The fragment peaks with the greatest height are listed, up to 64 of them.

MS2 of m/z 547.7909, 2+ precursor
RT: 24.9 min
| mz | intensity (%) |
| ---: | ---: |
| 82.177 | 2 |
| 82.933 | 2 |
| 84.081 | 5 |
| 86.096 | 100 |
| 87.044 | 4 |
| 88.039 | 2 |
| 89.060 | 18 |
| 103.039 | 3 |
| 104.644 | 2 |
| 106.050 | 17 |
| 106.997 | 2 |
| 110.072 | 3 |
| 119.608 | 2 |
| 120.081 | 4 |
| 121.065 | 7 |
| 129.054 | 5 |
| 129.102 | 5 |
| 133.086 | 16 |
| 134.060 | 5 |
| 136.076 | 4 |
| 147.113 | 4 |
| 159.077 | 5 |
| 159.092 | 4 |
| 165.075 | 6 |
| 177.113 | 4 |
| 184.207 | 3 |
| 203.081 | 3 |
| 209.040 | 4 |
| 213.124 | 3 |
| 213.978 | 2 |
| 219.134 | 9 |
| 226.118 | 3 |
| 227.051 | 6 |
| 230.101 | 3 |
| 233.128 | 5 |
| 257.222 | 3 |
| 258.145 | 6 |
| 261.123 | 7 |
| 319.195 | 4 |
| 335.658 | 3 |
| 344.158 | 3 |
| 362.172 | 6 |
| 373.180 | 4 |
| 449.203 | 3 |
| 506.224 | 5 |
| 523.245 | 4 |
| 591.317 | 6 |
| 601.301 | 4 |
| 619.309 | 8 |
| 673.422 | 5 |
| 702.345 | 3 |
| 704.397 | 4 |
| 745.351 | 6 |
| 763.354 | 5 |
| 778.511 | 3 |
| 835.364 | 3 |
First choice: TGVPYTSGLIS (confident)
Mods: none; Formula: C49H79N11O17; Calculated mass: 1093.5655 Da; Bonds covered: 5 of 10; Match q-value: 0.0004; Precursor neutral mass: 1093.567 Da
Peak identities: 86.096 -> immonium L/I, 106.050 -> y1, 219.134 -> y2, 619.309 -> b6, 261.123 -> PY internal, 362.172 -> PYT internal, 745.351 -> b8-H2O, 591.317 -> a6, 258.145 -> b3, 159.077 -> b2, 233.128 -> PY-CO internal, 506.224 -> PYTSG internal, 136.076 -> immonium Y, 601.301 -> b6-H2O, 344.158 -> PYT-H2O internal, 449.203 -> PYTS internal, 88.039 -> y1-H2O

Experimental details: The sample: organism: Arabidopsis thaliana; strain: Columbia; material: native 2D gel piece of submerged culture medium; genotype: wild type; medium: B5 liquid medium with 1% sucrose; extract: in-gel Lys-C/trypsin digest. Digestion: trypsin. For these measurements the instrument was Q Exactive and fragmentation was done by HCD.